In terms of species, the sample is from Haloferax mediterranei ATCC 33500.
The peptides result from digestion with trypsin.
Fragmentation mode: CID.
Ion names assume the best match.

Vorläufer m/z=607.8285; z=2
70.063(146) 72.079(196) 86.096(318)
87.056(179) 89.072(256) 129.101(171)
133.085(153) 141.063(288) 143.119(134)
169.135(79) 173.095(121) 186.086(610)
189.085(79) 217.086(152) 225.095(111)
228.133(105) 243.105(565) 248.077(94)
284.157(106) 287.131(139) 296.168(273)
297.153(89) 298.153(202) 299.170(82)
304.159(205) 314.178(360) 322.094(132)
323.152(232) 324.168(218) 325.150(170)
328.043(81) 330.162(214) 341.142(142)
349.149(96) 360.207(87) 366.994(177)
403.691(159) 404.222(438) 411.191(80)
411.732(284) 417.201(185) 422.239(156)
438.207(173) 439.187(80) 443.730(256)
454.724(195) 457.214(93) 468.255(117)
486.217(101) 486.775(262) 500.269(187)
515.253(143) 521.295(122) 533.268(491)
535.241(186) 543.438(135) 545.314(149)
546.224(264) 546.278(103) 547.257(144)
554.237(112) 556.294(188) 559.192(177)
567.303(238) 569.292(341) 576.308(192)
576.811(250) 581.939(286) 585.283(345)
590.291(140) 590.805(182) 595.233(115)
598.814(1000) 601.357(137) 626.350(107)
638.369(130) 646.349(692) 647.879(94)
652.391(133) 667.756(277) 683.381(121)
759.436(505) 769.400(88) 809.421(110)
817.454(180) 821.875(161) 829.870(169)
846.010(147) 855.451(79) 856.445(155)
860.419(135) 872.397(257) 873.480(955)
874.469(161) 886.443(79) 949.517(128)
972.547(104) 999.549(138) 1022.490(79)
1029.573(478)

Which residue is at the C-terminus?
It is arginine (R).

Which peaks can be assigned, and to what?
404.222 is y4, 533.268 is y5 +E, 646.349 is y6 +I, 759.436 is y7 +L, 873.480 is y8 +N, 972.547 is y9 +V, 486.775 is y9(2+), 1029.573 is y10 +G, 186.086 is b2 +AN, 243.105 is b3 +G, 515.253 is y5-H2O, 855.451 is y8-H2O, 856.445 is y8-NH3, 225.095 is b3-H2O, 324.168 is b4-H2O, 325.150 is b4-NH3, 438.207 is b5-H2O, 439.187 is b5-NH3, 598.814 is p-H2O(2+), 72.079 is immonium V, 86.096 is immonium L/I, 87.056 is immonium N

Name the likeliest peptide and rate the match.
ANGVNLIEGTAR - near certain